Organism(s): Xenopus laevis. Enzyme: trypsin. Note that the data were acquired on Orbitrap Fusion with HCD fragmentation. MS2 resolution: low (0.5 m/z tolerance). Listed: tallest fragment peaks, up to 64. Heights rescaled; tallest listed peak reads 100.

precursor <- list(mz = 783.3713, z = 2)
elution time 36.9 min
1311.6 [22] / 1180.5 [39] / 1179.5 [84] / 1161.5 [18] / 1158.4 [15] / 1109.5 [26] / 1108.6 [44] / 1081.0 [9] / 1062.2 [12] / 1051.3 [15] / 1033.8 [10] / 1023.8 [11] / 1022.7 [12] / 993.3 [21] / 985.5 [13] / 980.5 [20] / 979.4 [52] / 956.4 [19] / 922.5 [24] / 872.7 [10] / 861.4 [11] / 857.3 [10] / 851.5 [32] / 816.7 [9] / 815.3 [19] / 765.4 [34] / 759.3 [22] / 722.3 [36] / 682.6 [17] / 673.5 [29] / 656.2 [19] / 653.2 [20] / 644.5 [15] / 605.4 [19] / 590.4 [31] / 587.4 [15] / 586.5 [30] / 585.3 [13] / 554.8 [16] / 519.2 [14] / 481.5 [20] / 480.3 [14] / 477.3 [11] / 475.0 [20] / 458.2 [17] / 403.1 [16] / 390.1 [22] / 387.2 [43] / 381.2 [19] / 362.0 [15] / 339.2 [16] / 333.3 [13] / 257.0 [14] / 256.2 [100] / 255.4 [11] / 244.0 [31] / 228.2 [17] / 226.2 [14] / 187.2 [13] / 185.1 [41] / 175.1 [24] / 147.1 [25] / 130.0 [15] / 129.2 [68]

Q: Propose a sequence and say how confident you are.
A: (+42.01)-AAAMAEQEGFKGSAR
Certainty: almost certain, 99%

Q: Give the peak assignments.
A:
- 175.1: y1
- 333.3: y3
- 390.1: y4
- 722.3: y7
- 851.5: y8
- 979.4: y9
- 1108.6: y10
- 554.8: y10(2+)
- 1179.5: y11
- 590.4: y11(2+)
- 185.1: b2
- 256.2: b3
- 387.2: b4
- 458.2: b5
- 1161.5: y11-H2O
- 1158.4: b11-H2O
- 228.2: a3 or y2-H2O
- 980.5: y9 M+1
- 1109.5: y10 M+1
- 1180.5: y11 M+1

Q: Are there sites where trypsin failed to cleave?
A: The sequence shows 1: after K11.